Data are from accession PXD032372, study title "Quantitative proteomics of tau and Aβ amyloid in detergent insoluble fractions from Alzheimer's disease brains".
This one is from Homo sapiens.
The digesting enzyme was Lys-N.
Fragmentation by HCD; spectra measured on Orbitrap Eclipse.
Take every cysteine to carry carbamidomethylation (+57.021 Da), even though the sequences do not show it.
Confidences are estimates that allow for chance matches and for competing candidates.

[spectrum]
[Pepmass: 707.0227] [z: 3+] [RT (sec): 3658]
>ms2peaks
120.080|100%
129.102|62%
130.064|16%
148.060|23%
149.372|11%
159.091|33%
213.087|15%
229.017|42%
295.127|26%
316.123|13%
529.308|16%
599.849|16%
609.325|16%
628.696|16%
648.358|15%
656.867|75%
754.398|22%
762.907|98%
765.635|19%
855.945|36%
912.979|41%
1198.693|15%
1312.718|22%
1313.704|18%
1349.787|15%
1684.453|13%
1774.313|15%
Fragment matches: 120.080 is F immonium, 148.060 is y1, 159.091 is W immonium, 213.087 is internal PD, 295.127 is y2, 599.849 is b10++, 648.358 is b11-NH3++, 656.867 is b11++, 754.398 is b13-NH3++, 762.907 is b13++, 855.945 is b14++, 1198.693 is b10, 1312.718 is b11
Best candidate: KTKENRQSIINPDWNFE - 0.90
Bond coverage: 6 of 16
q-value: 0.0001
Protein match: Vesicle-fusing ATPase (NSF, P46459)
Protein positions: 200-216
Neutral mass: 2118.046 Da
Stretches of unproven order: K1-I10, P12-D13